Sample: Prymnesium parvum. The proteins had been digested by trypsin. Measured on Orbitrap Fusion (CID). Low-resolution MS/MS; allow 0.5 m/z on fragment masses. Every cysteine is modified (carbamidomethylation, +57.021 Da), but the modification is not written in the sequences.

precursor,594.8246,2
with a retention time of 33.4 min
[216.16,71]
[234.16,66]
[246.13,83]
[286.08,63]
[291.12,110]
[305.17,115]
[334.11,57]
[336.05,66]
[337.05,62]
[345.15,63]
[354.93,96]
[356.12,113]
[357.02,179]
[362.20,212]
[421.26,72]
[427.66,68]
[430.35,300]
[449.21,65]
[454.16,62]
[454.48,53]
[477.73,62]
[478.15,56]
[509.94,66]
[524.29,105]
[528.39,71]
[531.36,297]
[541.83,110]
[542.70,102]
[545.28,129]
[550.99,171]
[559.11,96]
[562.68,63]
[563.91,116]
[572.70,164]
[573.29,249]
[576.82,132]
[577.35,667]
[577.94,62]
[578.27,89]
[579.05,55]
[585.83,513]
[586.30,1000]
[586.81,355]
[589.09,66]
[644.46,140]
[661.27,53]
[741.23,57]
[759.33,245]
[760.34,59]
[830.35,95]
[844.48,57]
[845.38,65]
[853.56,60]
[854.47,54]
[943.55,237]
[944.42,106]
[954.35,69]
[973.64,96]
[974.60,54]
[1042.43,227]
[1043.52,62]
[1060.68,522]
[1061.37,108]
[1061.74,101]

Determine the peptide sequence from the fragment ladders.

With m/z 594.8246 and charge 2+, the precursor has a neutral mass of 1187.635 Da.

The y series is read from the C-terminus and starts from water plus a proton (19.018):
y2 246.13: +227.11 = maybe A + R, or K/Q + V, or L/I + N; order not shown
y4 430.35: +184.22 = maybe A + L/I, or P + S; order not shown
y? 844.48: +414.13 = residues left unassigned
y? 973.64: +129.16 = E
y? 1060.68: +87.04 = S
Delta mass, final y ion to intact peptide (MH+): 127.96 = K/Q

For the b series, read from the N-terminus and start from a proton (1.007):
b2 216.16: +215.15 = maybe K/Q + S, or N + T; order not shown
b3 345.15: +128.99 = E
b? 759.33: +414.18 = residues left unassigned
b? 830.35: +71.02 = A
b? 943.55: +113.20 = L/I
b? 1042.43: +98.88 = V
(MH+ - H2O) less the final b ion: 128.20 = K/Q

Sequence with mass gaps: (K/Q)SE[gap 414.18]ALV(K/Q). I and L are not distinguished.

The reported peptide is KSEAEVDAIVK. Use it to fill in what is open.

AEVD weighs 414.175, for the gap of 414.18.
Its calculated mass is 1187.640 Da, and the precursor gives 1187.635.

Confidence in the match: 99%
Explained peaks: b2 = 216.16; y2 = 246.13; b3 = 345.15; y4 = 430.35; y5 or b5 = 545.28; precursor-18^2+ = 586.30; y6 or b6 = 644.46; b7 = 759.33; b7 M+1 = 760.34; b8 = 830.35; y8 = 844.48; b9 = 943.55; b9 M+1 = 944.42; y9 = 973.64; y9 M+1 = 974.60; b10 = 1042.43; y10 = 1060.68